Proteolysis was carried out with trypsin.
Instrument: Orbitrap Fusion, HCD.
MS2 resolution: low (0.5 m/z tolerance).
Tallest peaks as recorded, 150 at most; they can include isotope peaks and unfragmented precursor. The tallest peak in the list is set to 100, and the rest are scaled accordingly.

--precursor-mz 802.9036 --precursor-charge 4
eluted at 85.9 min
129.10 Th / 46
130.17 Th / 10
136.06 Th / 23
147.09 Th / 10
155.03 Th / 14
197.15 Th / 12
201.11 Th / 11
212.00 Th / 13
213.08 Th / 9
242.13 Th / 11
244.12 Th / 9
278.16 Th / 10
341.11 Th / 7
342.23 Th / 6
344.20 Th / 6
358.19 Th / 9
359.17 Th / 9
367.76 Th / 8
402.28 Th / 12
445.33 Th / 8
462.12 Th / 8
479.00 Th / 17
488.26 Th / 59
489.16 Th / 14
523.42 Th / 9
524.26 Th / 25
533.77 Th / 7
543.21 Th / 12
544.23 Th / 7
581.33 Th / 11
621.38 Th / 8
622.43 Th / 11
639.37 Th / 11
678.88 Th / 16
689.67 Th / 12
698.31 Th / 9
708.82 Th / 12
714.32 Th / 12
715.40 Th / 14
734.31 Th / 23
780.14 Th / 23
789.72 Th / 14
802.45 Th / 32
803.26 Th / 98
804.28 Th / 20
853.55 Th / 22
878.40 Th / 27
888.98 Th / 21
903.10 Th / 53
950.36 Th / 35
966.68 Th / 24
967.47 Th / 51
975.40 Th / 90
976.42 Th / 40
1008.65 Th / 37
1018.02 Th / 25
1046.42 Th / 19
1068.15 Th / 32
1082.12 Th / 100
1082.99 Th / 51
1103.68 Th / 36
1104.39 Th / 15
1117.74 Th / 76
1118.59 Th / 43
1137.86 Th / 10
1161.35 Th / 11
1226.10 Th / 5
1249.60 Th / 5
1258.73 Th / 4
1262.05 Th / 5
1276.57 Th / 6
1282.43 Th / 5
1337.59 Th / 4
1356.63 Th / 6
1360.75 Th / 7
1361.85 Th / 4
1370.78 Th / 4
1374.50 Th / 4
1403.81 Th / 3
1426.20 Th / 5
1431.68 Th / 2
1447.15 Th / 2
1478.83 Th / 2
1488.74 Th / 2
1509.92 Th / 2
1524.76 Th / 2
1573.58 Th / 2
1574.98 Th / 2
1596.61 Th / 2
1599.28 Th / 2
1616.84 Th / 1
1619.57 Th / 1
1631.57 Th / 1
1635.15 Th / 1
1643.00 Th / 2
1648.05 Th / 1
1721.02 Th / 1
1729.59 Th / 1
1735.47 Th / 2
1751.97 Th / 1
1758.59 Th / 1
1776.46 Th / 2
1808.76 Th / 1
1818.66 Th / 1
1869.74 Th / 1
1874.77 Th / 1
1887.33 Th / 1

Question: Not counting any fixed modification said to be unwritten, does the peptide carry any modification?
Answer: None to report.

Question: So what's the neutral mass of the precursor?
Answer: The m/z less the proton mass (1.00728), all multiplied by 4, is 3207.585 Da.

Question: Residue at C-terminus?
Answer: K, that is, lysine.

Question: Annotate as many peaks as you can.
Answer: 147.09: y1 +K; 278.16: y2 +M; 524.26: y4 +FV; 734.31: y6 +PI; 367.76: y6²⁺; 878.40: y8 +GS; 975.40: y9 +P; 1046.42: y10 +A; 1276.57: y12 +TE; 488.26: b4; 402.28: b7²⁺ +AED; 950.36: b8 +F; 1161.35: b10 +PN; 581.33: b10²⁺; 853.55: b14²⁺; 903.10: b15²⁺ +V; 967.47: b16²⁺ +Q; 678.88: b17³⁺ +T; 1082.12: b18²⁺ +E; 1117.74: b19²⁺ +A; 129.10: y1-H2O; 1258.73: y12-H2O; 1008.65: b17-H2O²⁺; 489.16: b4 13C; 976.42: y9 13C

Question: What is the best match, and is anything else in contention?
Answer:
  MAERAEDFPNLFRQVQTEAPGSPIFVMK	confident

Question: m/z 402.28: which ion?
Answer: Assignment for m/z 402.28: b7²⁺, i.e. the first 7 residues (MAERAED), charge 2+.

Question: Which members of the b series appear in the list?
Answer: b4, b7, b8, b10, b14, b15, b16, b17, b18 and b19.

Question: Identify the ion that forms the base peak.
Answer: m/z 1082.12 is assigned as b18²⁺, that is, the first 18 residues (MAERAEDFPNLFRQVQTE), charge 2+.